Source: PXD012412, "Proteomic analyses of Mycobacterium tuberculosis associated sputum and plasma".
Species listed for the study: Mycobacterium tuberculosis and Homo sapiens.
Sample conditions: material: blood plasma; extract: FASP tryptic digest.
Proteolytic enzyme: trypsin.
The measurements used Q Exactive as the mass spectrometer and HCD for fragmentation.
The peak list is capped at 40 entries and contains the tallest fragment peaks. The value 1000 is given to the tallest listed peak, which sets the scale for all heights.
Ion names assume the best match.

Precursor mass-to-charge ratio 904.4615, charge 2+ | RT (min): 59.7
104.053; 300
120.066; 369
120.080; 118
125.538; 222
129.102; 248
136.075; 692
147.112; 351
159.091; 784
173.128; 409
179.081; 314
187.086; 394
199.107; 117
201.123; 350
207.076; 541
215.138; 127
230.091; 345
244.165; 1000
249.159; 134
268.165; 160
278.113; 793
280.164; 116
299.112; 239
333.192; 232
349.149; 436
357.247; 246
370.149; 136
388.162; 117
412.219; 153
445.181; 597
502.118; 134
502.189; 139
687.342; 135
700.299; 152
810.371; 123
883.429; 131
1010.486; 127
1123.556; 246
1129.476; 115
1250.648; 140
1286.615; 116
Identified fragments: {"y_1": 147.112, "y_2": 244.165, "y_3": 357.247, "y_11": 1250.648, "b_1": 230.091, "b_3": 388.162, "b_4": 445.181, "y_1-H2O": 129.102, "b_2-H2O": 299.112, "b_3-H2O": 370.149, "int LT": 215.138, "Y immonium": 136.075, "W immonium": 159.091}
Peptide call: (carb)-WSAGLTSSQVDLYIPK (low, 40%)
Observed mass: 1806.908 Da